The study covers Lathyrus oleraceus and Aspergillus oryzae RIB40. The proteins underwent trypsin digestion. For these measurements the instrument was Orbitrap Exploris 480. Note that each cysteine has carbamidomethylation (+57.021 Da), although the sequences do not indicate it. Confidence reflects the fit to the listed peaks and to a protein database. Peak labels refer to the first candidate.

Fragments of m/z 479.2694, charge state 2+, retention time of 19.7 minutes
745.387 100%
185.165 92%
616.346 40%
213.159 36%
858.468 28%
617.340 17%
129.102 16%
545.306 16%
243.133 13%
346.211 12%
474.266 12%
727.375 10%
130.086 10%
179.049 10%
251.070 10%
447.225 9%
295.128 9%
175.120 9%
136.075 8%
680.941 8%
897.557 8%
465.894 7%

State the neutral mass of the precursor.
956.524 Da, calculated as (m/z − 1.00728) × 2.

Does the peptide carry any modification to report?
Modifications to report: none.

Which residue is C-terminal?
Lysine, K.

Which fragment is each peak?
y1-18 = 129.10, y1-17 = 130.09, a2 = 185.17, b2 = 213.16, int. LE = 243.13, y4 = 346.21, y5 = 474.27, y6 = 545.31, y7 = 616.35, y8-18 = 727.38, y8 = 745.39, y9 = 858.47

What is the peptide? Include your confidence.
{"VLEAAQAGAK": "very strong"}

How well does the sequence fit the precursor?
The m/z should be 479.2718 in theory, so the error is -5.1 ppm.

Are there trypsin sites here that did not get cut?
No missed sites.

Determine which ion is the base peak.
That peak, m/z 745.387, is y8: the last 8 residues (EAAQAGAK), charge 1+.